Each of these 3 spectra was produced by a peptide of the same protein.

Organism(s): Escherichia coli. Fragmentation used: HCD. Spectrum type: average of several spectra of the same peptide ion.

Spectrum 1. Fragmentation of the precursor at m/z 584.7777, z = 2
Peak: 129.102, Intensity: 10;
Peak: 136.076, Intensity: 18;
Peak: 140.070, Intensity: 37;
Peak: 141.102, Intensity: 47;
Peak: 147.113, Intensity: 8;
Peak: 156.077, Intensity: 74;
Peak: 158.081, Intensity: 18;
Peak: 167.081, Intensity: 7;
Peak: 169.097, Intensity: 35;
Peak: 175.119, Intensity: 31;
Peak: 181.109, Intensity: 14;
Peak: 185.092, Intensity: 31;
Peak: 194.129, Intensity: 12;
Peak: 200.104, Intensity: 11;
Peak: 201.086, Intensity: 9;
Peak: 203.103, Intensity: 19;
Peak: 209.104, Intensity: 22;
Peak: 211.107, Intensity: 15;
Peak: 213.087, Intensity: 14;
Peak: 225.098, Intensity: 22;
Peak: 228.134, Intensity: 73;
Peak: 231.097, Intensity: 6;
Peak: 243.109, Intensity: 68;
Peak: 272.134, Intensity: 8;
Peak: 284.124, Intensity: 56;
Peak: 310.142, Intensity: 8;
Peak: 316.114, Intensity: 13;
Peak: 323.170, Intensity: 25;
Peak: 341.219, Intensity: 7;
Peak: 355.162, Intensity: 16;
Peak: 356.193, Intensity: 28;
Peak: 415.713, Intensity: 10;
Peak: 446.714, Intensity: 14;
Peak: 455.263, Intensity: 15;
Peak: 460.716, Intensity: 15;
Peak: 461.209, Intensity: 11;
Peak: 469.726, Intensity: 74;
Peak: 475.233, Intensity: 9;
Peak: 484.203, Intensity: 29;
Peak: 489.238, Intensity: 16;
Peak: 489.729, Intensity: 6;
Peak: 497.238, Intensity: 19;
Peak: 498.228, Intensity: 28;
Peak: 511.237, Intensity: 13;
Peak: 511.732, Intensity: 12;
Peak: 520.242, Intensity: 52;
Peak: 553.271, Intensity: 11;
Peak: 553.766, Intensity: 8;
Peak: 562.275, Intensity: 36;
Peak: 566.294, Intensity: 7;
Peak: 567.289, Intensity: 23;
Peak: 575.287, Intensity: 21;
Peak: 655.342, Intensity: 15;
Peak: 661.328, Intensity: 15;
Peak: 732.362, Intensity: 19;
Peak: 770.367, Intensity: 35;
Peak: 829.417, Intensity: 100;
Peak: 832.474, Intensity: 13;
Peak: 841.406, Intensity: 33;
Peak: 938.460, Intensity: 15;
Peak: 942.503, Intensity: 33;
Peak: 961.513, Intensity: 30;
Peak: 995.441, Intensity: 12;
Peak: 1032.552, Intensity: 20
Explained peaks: 156.077 = y1, 243.109 = y2, 356.193 = y3, 455.263 = y4, 655.342 = y6, 770.367 = y7, 841.406 = y8, 938.460 = y9, 231.097 = b2, 225.098 = y2-H2O, 566.294 = y5-H2O, 213.087 = b2-H2O, 310.142 = b3-H2O, 203.103 = a2, 284.124 = PAD internal, 316.114 = DAE internal, 355.162 = PADA internal, 484.203 = PADAE internal
Top hit: ETPADAEVISH
Confidence in the match: 99%

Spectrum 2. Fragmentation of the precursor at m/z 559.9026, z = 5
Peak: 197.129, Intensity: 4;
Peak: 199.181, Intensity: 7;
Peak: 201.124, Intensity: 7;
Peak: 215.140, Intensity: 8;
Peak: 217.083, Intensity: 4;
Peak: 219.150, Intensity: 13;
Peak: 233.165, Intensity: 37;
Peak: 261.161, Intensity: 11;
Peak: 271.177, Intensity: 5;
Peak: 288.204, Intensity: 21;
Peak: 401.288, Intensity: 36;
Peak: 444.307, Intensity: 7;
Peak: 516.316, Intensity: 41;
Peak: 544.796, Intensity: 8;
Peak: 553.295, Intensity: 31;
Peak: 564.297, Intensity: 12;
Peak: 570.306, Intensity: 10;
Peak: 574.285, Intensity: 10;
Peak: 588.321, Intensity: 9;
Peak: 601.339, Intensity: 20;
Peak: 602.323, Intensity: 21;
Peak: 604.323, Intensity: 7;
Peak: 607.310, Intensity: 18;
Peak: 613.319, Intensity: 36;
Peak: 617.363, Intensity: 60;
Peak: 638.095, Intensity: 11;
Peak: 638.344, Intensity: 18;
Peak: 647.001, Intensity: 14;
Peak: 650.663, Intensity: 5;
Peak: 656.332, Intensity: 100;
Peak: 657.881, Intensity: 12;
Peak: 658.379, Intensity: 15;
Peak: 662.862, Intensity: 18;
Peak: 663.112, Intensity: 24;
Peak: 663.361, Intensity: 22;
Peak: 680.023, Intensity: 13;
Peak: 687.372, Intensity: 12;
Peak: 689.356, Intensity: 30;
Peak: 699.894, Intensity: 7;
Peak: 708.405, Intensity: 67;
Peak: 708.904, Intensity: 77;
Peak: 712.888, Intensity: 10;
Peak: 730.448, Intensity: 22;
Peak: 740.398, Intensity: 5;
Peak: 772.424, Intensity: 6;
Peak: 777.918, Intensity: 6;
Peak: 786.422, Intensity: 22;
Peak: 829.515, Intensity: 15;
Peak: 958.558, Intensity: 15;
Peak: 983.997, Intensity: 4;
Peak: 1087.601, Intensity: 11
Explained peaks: 288.204 = y2, 401.288 = y3, 516.316 = y4, 617.363 = y5, 730.448 = y6, 829.515 = y7, 958.558 = y8, 1087.601 = y9, 663.361 = y11++, 740.398 = y13++, 602.323 = b10++, 687.372 = b12++, 786.422 = b14++, 570.306 = b15+++, 613.319 = b16+++, 983.997 = b17++, 656.332 = b17+++, 689.356 = b18+++, 271.177 = y2-NH3, 604.323 = y10-NH3++, 219.150 = a2, 197.129 = IT-H2O internal, 215.140 = IT internal, 217.083 = TD internal
Top hit: FVDRGERPFVLGPTHEEVITDLIR
Confidence in the match: 99%

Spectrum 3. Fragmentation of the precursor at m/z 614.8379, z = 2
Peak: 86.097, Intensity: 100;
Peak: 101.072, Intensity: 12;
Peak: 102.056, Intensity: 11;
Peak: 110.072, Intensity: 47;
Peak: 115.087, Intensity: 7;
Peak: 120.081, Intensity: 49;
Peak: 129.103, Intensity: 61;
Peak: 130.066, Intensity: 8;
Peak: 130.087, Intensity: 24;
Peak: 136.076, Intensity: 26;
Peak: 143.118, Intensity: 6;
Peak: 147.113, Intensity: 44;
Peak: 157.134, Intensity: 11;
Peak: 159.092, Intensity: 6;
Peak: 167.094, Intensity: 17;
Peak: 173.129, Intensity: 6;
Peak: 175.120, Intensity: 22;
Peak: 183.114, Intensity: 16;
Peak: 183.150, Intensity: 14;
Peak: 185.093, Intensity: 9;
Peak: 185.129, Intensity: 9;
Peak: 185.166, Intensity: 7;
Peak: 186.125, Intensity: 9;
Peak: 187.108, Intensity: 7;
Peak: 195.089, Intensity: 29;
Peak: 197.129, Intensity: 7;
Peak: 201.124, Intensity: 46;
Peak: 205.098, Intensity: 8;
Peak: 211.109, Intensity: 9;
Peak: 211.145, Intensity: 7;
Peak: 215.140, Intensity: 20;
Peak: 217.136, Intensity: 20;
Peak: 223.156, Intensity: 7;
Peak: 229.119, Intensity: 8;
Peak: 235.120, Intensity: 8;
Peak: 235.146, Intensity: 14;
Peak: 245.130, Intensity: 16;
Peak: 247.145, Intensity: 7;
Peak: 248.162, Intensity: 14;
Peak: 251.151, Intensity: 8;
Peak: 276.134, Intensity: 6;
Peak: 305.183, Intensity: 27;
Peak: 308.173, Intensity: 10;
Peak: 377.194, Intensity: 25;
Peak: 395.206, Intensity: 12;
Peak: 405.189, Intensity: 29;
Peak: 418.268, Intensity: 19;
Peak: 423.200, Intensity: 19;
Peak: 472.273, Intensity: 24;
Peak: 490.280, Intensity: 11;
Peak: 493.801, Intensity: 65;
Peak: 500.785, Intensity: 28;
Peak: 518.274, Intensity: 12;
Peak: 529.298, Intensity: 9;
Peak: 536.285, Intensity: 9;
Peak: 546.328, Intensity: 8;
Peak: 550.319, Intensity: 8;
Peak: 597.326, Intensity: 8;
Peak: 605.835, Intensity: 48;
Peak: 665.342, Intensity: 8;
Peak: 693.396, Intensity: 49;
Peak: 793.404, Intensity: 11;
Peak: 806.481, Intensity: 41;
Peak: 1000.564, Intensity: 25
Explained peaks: 147.113 = y1, 248.162 = y2, 305.183 = y3, 418.268 = y4, 546.328 = y5, 693.396 = y6, 806.481 = y7, 472.273 = y8++, 1000.564 = y9, 500.785 = y9++, 550.319 = y10++, 229.119 = b2, 423.200 = b4, 536.285 = b5, 129.103 = y1-H2O, 130.087 = y1-NH3, 529.298 = y5-NH3, 211.109 = b2-H2O, 405.189 = b4-H2O, 518.274 = b5-H2O, 665.342 = b6-H2O, 793.404 = b7-H2O, 102.056 = a1, 201.124 = a2, 395.206 = a4, 605.835 = p-H2O++, 167.094 = GH-CO internal, 195.089 = GH internal, 223.156 = HI-CO internal, 251.151 = HI internal, 276.134 = FQ internal, 308.173 = GHI internal, 86.097 = imm(L/I), 101.072 = imm(Q), 110.072 = imm(H), 120.081 = imm(F)
Top hit: EVGHIFQLGTK
Confidence in the match: 99%

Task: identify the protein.
Proline--tRNA ligase (proS, P16659).

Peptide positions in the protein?
ETPADAEVISH (13-23), FVDRGERPFVLGPTHEEVITDLIR (96-119), EVGHIFQLGTK (410-420).

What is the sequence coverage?
46 of its 572 residues (8%).